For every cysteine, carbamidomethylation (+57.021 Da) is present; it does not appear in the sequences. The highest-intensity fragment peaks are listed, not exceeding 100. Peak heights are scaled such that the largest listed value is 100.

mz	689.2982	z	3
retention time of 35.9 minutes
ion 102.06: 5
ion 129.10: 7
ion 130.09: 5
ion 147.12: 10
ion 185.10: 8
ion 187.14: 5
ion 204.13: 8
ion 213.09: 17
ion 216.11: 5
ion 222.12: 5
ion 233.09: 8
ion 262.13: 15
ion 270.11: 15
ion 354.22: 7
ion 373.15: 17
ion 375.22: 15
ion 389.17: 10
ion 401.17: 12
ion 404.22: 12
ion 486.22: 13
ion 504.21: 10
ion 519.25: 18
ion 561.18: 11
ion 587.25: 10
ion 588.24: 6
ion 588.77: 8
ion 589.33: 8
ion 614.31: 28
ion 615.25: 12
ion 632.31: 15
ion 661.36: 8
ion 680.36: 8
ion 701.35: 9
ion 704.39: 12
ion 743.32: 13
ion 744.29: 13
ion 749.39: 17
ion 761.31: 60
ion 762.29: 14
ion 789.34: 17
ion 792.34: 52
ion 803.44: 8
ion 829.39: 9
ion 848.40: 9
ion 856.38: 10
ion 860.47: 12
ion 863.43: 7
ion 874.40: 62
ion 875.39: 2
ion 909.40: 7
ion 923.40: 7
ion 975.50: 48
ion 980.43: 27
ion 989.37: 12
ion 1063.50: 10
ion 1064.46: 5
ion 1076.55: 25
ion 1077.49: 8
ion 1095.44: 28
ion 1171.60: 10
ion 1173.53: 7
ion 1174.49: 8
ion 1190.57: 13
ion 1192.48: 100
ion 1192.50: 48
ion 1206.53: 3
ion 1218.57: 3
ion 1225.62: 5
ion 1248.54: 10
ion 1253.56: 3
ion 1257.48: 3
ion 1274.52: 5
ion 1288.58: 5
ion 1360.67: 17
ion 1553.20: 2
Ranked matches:
1) MEKDEQIPDGMCIDAEGK	very strong
Mods: only the fixed ones | Formula: C83H136N22O33S3 | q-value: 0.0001 | Precursor neutral mass: 2064.873 Da | Order taken from the database: M1-D4, E5-Q6, A15-E16
Labelled peaks:
147.12  y1
204.13  y2
404.22  y4
519.25  y5
632.31  y6
792.34  y7
923.40  y8
980.43  y9
1095.44  y10
1192.50  y11
504.21  b4
761.31  b6
874.40  b7
486.22  b8²⁺
1274.52  b11
129.10  y1-H2O
130.09  y1-NH3
614.31  y6-H2O
1174.49  y11-H2O
588.24  y11-NH3²⁺
1288.58  y12-NH3
615.25  b5-H2O
743.32  b6-H2O
744.29  b6-NH3
856.38  b7-H2O
1257.48  b11-NH3
233.09  a2
185.10  int PD-CO
213.09  int PD
270.11  int PDG
561.18  int PDGMC
102.06  immonium E
875.39  b7 13C

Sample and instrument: Protein cleavage by trypsin.